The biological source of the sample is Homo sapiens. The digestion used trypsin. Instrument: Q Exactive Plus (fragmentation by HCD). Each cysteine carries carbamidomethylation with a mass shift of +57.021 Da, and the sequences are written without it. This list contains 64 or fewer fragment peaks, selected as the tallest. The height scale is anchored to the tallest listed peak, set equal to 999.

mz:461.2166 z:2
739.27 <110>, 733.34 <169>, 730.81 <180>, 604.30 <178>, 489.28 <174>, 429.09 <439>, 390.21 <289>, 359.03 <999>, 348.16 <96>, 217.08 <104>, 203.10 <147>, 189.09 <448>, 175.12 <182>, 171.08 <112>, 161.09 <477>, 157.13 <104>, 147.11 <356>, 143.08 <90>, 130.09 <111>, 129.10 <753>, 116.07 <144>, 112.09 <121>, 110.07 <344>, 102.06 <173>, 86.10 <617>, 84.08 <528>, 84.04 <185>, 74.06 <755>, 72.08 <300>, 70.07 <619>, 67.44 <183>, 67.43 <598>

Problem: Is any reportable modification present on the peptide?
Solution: Modifications to report: none.

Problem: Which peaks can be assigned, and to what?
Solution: 72.08 immonium V, 74.06 a1, 84.04 immonium E-H2O, 102.06 immonium E, 112.09 immonium R-NH3, 161.09 a2, 171.08 b2-H2O, 175.12 y1, 189.09 b2, 390.21 y3, 489.28 y4, 604.30 y5, 733.34 y6

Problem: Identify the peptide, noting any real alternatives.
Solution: TSEDVSQR (0.99)

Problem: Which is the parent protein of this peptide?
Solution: MAP kinase-activating death domain protein (MADD, Q8WXG6), residues 1274 to 1281.

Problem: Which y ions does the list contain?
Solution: y1, y3, y4, y5 and y6.